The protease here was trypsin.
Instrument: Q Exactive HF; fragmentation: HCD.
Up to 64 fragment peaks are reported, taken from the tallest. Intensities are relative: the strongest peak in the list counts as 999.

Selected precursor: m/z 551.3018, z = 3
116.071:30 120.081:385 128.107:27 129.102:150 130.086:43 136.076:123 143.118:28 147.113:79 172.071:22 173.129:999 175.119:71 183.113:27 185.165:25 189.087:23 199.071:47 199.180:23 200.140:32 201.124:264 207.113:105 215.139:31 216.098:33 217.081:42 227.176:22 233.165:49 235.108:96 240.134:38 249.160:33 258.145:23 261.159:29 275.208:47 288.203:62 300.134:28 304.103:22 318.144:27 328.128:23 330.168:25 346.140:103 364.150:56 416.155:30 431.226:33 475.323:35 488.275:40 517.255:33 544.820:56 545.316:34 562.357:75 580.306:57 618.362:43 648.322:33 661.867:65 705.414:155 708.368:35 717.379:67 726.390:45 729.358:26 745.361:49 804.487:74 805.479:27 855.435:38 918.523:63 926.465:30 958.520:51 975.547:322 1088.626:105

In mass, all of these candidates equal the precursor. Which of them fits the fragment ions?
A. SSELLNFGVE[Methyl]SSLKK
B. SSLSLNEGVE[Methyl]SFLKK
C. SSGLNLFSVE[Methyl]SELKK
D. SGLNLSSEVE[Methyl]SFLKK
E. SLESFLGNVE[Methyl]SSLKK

E.

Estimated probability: 90%
Labelled peaks: y1 147.11 | y2 275.21 | y4 475.32 | y5 562.36 | y6 705.41 | y7 804.49 | y8 918.52 | y9 975.55 | y9^2 488.28 | y10 1088.63 | y10^2 544.82 | y11^2 618.36 | y12^2 661.87 | y13^2 726.39 | b2 201.12 | b3 330.17 | y1-H2O 129.10 | y1-NH3 130.09 | y9-NH3 958.52 | y13-H2O^2 717.38 | b2-H2O 183.11 | a2 173.13 | int. GN 172.07 | int. ES-CO 189.09 | int. ES-H2O 199.07 | int. SF-CO 207.11 | int. ES 217.08 | int. FL-CO 233.17 | int. SF 235.11 | int. FL 261.16 | int. ESF-H2O 346.14 | int. ESF 364.15 | F immonium 120.08